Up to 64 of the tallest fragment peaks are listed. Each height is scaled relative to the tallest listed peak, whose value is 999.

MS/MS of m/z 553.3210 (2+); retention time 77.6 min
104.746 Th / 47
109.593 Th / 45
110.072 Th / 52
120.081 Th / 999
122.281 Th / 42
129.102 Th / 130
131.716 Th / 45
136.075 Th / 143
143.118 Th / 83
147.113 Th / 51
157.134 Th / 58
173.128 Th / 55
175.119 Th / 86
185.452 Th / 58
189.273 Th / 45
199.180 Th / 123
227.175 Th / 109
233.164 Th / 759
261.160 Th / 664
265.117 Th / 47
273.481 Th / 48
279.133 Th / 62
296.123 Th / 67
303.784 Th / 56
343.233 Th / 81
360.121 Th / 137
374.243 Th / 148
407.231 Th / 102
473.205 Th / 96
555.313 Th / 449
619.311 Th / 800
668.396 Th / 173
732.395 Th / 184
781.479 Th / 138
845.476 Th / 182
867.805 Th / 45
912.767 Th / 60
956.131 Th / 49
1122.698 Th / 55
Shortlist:
1. FLILPDM(ox)LK, likely, 70%
Fragment ions: Imm-F at 120.081, y1-H2O at 129.102, y1 at 147.113, internal LI-CO at 199.180, internal LI at 227.175, a2 at 233.164, b2 at 261.160, y3-CH4SO at 343.233, internal PDM(ox) at 360.121, b3 at 374.243, y3 at 407.231, internal LPDM(ox) at 473.205, y5-CH4SO at 555.313, y5 at 619.311, y6-CH4SO at 668.396, y6 at 732.395, y7-CH4SO at 781.479, y7 at 845.476

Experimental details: This one is from Homo sapiens. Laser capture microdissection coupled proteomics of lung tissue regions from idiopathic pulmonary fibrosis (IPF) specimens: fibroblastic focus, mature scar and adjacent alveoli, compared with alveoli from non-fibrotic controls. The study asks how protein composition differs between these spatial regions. Protein digestion was performed with trypsin. Acquisition: HCD on Q Exactive HF.